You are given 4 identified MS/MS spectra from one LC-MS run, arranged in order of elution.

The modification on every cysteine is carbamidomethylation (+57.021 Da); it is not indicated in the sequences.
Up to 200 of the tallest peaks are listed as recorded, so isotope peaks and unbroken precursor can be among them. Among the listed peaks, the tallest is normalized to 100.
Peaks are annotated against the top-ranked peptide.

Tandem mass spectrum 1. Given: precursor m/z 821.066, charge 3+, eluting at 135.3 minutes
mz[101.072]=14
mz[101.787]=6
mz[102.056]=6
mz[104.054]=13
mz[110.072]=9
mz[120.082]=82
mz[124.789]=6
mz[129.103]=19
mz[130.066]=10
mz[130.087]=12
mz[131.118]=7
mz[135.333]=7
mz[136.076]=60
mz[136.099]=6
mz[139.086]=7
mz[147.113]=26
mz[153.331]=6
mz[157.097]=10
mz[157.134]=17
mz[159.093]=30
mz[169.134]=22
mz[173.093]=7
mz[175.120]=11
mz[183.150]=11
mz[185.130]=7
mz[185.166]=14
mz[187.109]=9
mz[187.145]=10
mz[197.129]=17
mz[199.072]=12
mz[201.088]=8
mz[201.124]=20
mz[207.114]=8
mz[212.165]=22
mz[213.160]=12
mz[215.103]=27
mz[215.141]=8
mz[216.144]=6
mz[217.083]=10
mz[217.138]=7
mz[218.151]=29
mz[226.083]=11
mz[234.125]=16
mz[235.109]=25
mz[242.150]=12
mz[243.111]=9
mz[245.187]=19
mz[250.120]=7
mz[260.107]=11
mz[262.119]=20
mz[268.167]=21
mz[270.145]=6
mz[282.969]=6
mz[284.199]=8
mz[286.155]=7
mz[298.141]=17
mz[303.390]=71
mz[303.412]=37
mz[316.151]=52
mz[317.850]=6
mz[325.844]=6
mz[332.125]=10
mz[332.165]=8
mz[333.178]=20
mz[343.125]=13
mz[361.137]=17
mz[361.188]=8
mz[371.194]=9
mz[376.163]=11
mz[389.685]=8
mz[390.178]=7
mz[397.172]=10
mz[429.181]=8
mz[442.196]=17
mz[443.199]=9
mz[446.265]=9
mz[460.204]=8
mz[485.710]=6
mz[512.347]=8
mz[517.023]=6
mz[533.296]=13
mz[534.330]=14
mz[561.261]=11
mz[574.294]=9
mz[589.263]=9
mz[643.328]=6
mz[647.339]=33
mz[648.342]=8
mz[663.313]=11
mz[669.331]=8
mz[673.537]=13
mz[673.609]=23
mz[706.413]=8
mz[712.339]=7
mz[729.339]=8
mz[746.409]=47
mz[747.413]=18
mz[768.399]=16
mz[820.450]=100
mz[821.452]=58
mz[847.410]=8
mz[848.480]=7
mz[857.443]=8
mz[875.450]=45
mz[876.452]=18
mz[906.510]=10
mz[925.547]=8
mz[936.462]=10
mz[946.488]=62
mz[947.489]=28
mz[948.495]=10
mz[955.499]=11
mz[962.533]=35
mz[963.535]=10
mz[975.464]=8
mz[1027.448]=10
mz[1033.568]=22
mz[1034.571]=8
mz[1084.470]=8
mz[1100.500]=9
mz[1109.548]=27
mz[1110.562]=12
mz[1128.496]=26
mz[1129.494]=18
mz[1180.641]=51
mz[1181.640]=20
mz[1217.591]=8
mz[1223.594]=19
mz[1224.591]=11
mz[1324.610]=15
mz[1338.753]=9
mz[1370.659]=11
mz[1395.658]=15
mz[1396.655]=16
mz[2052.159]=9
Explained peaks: 147.113 (y(1) +K); 218.151 (y(2) +A); 333.178 (y(3) +D); 446.265 (y(4) +L); 533.296 (y(5) +S); 647.339 (y(6) +N); 746.409 (y(7) +V); 875.450 (y(8) +E); 946.488 (y(9) +A); 1109.548 (y(10) +Y); 1223.594 (y(11) +N); 1370.659 (y(12) +F); 215.103 (b(2) +VD); 316.151 (b(3) +T); 847.410 (b(7)); 975.464 (b(8) +Q); 129.103 (y(1)-H2O); 130.087 (y(1)-NH3); 201.124 (y(2)-NH3); 857.443 (y(8)-H2O); 298.141 (b(3)-H2O); 429.181 (b(4)-H2O); 187.109 (a(2)); 376.163 (int(NFN)); 390.178 (int(QNF)); 101.072 (Imm-Q); 102.056 (Imm-E); 104.054 (Imm-M); 120.082 (Imm-F); 136.076 (Imm-Y); 159.093 (Imm-W); 648.342 (y(6) isotope); 747.413 (y(7) isotope); 876.452 (y(8) isotope); 947.489 (y(9) isotope); 948.495 (y(9) 2nd isotope); 1224.591 (y(11) isotope)
Plausible peptides: {"VDTMWTLQNFNYAEVNSLDAK via the M+2 peak": 0.98}
Theoretical neutral mass: 2458.1475 Da | Bond coverage: 16 of 20 | From protein: Serpin, putative (Spn43Ab, Q9U5W8) | Measured neutral mass: 2460.176 Da (M+2 peak)

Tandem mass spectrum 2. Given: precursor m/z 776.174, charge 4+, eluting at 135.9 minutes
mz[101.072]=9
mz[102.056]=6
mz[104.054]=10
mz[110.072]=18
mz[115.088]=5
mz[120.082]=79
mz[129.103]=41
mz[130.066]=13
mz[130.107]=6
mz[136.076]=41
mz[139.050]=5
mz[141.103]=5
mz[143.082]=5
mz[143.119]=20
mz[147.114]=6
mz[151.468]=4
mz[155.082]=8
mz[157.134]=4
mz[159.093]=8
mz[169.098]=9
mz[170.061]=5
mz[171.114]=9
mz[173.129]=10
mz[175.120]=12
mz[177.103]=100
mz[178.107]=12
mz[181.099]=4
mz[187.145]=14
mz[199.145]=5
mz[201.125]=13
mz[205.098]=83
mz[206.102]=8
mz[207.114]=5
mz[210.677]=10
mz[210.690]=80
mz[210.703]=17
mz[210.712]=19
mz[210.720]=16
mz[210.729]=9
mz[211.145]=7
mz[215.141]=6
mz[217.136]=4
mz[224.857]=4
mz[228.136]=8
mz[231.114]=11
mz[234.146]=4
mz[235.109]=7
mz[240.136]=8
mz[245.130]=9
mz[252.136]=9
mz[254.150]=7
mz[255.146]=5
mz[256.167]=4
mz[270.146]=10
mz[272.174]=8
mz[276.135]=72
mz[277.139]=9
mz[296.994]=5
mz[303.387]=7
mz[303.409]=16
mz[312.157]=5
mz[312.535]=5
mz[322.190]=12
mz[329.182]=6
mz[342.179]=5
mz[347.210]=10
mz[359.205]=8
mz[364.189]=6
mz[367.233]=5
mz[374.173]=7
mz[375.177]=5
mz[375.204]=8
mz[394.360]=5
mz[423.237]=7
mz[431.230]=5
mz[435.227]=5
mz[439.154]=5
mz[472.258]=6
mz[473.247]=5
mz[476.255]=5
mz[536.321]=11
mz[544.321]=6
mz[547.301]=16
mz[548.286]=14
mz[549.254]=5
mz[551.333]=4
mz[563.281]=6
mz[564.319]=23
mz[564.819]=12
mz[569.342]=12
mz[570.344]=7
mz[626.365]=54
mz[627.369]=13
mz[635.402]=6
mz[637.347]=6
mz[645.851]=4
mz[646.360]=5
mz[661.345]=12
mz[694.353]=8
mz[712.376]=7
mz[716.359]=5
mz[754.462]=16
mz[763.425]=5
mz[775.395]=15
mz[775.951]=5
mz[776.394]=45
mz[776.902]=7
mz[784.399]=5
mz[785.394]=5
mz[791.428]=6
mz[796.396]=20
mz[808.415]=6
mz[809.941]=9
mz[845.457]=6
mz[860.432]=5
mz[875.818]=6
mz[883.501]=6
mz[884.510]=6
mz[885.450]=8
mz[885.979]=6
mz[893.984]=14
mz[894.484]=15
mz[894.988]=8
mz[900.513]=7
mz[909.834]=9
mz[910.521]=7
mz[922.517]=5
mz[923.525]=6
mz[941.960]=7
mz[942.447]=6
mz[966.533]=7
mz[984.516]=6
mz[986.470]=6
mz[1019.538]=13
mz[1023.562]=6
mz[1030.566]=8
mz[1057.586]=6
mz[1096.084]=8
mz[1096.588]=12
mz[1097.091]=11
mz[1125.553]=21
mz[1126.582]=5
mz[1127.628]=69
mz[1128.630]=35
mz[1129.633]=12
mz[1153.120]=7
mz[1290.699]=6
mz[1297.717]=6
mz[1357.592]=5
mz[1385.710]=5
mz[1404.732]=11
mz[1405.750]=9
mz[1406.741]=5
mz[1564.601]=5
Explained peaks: 175.120 (y(1) +R); 272.174 (y(2) +P); 359.205 (y(3) +S); 569.342 (y(5) +PL); 626.365 (y(6) +G); 754.462 (y(7) +K); 883.501 (y(8) +E); 1030.566 (y(9) +F); 1127.628 (y(10) +P); 564.319 (y(10)++); 1290.699 (y(11) +Y); 645.851 (y(11)++); 1404.732 (y(12) +N); 809.941 (y(14)++ +TI); 845.457 (y(15)++ +A); 893.984 (y(16)++ +P); 1096.084 (y(19)++ +FKE); 875.818 (y(23)+++); 205.098 (b(2) +GF); 276.135 (b(3) +A); 375.204 (b(4) +V); 476.255 (b(5) +T); 910.521 (b(9)); 1057.586 (b(10) +F); 255.146 (y(2)-NH3); 342.179 (y(3)-NH3); 228.136 (y(4)-NH3++); 551.333 (y(5)-H2O); 637.347 (y(11)-NH3++); 694.353 (y(12)-NH3++); 1297.717 (b(12)-NH3); 177.103 (a(2)); 347.210 (a(4)); 141.103 (int(PA-CO)); 143.119 (int(AV-CO)); 155.082 (int(GP)); 169.098 (int(PA)); 171.114 (int(AV)); 173.129 (int(VT-CO)); 187.145 (int(TL-CO)); 201.125 (int(VT)); 211.145 (int(PL)); 215.141 (int(TL)); 217.136 (int(PF-CO)); 245.130 (int(PF)); 252.136 (int(PAT-H2O)); 270.146 (int(PAT)); 322.190 (int(LAH)); 329.182 (int(TIN)); 374.173 (int(PFE)); 423.237 (int(TLAH)); 102.056 (Imm-E); 110.072 (Imm-H); 120.082 (Imm-F); 136.076 (Imm-Y); 178.107 (a(2) isotope); 206.102 (b(2) isotope); 277.139 (b(3) isotope); 564.819 (y(10)++ isotope); 570.344 (y(5) isotope); 627.369 (y(6) isotope); 884.510 (y(8) isotope); 894.484 (y(16)++ isotope); 894.988 (y(16)++ 2nd isotope); 1096.588 (y(19)++ isotope); 1097.091 (y(19)++ 2nd isotope); 1128.630 (y(10) isotope); 1129.633 (y(10) 2nd isotope)
Plausible peptides: {"GFAVTLAHIFKEPATINYPFEKGPLSPR via the M+1 peak": 0.99}
Theoretical neutral mass: 3099.6546 Da | Bond coverage: 20 of 27 | From protein: NADH dehydrogenase (ubiquinone) 23 kDa subunit (ND-23, Q9VF27) | Measured neutral mass: 3100.667 Da (M+1 peak)

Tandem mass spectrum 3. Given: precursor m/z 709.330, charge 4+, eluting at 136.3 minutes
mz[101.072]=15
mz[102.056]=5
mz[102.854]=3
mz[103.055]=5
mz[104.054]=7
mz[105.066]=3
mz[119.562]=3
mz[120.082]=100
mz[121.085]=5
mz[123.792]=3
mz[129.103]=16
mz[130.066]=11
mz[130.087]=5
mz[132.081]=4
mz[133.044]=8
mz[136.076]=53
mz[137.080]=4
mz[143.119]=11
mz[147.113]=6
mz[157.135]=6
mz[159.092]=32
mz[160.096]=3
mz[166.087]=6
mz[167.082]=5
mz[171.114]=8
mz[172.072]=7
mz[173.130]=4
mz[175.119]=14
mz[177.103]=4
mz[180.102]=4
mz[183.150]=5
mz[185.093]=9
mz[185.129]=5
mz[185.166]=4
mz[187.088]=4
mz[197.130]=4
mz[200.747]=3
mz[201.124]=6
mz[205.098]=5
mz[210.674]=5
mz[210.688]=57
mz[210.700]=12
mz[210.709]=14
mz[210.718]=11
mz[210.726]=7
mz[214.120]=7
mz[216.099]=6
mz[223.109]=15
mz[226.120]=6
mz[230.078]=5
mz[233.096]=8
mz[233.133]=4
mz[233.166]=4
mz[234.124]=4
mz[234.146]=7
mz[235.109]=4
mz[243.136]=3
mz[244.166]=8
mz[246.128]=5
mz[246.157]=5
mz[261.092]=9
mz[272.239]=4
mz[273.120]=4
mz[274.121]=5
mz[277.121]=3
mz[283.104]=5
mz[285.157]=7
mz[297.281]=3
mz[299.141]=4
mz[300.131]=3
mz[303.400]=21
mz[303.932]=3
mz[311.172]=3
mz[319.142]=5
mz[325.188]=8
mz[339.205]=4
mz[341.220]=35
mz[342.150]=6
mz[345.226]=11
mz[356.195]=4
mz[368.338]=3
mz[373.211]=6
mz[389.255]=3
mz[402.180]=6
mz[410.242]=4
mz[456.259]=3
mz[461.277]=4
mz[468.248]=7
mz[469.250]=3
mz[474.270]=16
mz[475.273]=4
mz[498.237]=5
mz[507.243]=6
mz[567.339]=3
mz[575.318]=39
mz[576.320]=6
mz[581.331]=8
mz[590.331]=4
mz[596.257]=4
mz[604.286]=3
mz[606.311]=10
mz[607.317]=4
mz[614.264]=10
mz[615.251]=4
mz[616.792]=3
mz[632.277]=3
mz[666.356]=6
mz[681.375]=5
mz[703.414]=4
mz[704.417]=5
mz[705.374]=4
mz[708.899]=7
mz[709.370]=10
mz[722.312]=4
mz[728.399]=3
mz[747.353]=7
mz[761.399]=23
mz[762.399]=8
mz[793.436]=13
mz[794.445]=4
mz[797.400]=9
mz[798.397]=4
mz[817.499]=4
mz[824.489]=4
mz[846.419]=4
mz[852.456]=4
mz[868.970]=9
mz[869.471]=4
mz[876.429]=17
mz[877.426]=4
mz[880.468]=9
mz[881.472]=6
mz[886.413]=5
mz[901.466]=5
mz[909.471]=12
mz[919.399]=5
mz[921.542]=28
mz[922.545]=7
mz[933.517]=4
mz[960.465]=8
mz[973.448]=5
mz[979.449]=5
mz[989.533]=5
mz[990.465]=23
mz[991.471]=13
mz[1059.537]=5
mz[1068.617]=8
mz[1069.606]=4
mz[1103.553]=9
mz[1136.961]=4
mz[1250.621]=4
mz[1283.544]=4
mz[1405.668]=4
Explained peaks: 175.119 (y(1) +R); 246.157 (y(2) +A); 345.226 (y(3) +V); 474.270 (y(4) +E); 575.318 (y(5) +T); 761.399 (y(6) +W); 876.429 (y(7) +D); 990.465 (y(8) +N); 1103.553 (y(9) +L); 1250.621 (y(10) +F); 261.092 (b(2) +EM); 632.277 (b(6)); 1283.544 (b(11)); 456.259 (y(4)-H2O); 973.448 (y(8)-NH3); 342.150 (b(3)-H2O); 614.264 (b(6)-H2O); 615.251 (b(6)-NH3); 102.056 (a(1)); 233.096 (a(2)); 273.120 (int(GNT)); 300.131 (int(QGN)); 319.142 (int(GNF)); 402.180 (int(QCI)); 101.072 (Imm-Q); 104.054 (Imm-M); 120.082 (Imm-F); 133.044 (Imm-C(cam)); 136.076 (Imm-Y); 159.092 (Imm-W); 121.085 (Imm-F isotope); 137.080 (Imm-Y isotope); 160.096 (Imm-W isotope); 475.273 (y(4) isotope); 576.320 (y(5) isotope); 762.399 (y(6) isotope); 877.426 (y(7) isotope); 991.471 (y(8) isotope)
Plausible peptides: {"EMVGNTYSQCIQGNFLNDWTEVAR via the M+2 peak": 0.90}
Theoretical neutral mass: 2831.2643 Da | Bond coverage: 13 of 23 | From protein: Probable enoyl-CoA hydratase, mitochondrial (Echs1, Q7JR58) | Measured neutral mass: 2833.291 Da (M+2 peak)

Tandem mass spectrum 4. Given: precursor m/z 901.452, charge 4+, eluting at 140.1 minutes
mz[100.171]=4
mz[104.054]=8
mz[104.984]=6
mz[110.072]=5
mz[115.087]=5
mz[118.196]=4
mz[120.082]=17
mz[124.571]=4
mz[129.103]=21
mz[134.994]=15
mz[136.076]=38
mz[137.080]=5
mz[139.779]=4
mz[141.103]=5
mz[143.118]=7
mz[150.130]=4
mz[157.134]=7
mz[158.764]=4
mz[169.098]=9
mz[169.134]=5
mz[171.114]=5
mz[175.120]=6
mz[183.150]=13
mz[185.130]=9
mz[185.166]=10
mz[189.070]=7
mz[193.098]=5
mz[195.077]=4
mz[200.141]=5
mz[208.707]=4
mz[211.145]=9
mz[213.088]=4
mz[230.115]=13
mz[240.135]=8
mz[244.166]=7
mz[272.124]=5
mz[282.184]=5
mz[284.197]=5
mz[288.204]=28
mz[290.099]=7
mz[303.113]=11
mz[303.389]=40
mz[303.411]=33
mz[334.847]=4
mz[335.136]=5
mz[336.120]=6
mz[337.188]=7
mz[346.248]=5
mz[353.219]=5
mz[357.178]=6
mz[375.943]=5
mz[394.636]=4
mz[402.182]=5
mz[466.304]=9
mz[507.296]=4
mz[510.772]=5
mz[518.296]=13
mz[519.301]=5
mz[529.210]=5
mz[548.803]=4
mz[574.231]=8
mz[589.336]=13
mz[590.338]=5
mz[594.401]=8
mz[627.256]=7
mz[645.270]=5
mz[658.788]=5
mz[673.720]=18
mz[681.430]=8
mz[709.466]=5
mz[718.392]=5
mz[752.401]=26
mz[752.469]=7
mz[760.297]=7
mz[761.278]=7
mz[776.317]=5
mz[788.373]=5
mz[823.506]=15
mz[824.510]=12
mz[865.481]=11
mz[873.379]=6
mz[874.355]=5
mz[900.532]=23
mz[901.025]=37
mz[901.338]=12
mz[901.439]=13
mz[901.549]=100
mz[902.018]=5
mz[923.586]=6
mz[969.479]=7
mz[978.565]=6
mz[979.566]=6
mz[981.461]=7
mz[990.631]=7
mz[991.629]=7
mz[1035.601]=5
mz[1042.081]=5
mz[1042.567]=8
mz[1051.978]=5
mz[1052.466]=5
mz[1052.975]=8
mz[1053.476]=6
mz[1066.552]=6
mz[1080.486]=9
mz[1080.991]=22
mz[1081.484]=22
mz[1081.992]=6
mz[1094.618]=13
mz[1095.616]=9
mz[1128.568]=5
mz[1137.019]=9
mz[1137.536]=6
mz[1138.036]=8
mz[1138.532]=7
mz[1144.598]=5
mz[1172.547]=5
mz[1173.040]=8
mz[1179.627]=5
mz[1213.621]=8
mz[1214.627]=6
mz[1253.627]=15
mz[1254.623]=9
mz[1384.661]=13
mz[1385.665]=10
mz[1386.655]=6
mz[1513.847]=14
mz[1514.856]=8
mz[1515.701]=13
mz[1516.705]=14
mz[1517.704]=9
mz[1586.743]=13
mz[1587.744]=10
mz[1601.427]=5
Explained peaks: 346.248 (y(3) +KAK); 518.296 (y(5) +GD); 589.336 (y(6) +A); 752.401 (y(7) +Y); 865.481 (y(8) +I); 978.565 (y(9) +I); 1253.627 (y(11) +CD); 1384.661 (y(12) +M); 1515.701 (y(13) +M); 1586.743 (y(14) +A); 1051.978 (y(19)++); 1080.486 (y(20)++ +G); 1137.019 (y(21)++ +L); 1172.547 (y(22)++ +A); 230.115 (b(2) +TQ); 681.430 (b(6)); 752.469 (b(7) +A); 823.506 (b(8) +A); 1094.618 (b(11) +VN(+0.98)G); 129.103 (y(1)-H2O); 200.141 (y(2)-H2O); 213.088 (b(2)-NH3); 272.124 (int(VN(+0.98)G)); 336.120 (int(N(+0.98)GY)); 357.178 (int(AAVN(+0.98))); 466.304 (int(PIIAA)); 104.054 (Imm-M); 136.076 (Imm-Y); 137.080 (Imm-Y isotope); 519.301 (y(5) isotope); 590.338 (y(6) isotope); 824.510 (b(8) isotope); 979.566 (y(9) isotope); 1080.991 (y(20)++ isotope); 1081.484 (y(20)++ 2nd isotope); 1081.992 (y(20)++ 3rd isotope); 1095.616 (b(11) isotope); 1173.040 (y(22)++ isotope); 1254.623 (y(11) isotope); 1385.665 (y(12) isotope); 1516.705 (y(13) isotope); 1517.704 (y(13) 2nd isotope); 1587.744 (y(14) isotope)
Plausible peptides: {"TQKPIIAAVN(+0.98)GYALGGGCELAMMCDIIYAGDKAK via the M+2 peak": 0.90}
Theoretical neutral mass: 3599.7496 Da | Bond coverage: 19 of 33 | From protein: Probable enoyl-CoA hydratase, mitochondrial (Echs1, Q7JR58) | Measured neutral mass: 3601.779 Da (M+2 peak)

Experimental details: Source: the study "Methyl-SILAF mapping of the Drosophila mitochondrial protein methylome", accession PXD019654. Species sampled: Drosophila melanogaster. Digestion: trypsin. Fragmentation by HCD.